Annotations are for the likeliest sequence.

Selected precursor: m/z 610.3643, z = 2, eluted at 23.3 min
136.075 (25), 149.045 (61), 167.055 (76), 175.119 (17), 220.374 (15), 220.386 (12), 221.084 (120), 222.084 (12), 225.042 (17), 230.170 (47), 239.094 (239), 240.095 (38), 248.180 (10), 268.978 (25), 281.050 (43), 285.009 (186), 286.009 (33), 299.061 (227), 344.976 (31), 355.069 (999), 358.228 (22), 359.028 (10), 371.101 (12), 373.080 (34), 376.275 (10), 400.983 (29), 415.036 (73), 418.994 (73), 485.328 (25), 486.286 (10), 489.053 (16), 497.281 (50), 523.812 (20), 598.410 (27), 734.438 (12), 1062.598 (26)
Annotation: no ion series assigned
Shortlist: not identified
Neutral mass: 1218.714 Da

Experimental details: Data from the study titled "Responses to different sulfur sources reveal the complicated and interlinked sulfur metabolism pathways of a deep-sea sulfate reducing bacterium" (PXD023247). Biological source: Oceanidesulfovibrio marinus. Experimental condition: run type: fraction series; strain: CS1; material: cells. Proteolysis: trypsin. Setup: Q Exactive Plus, HCD.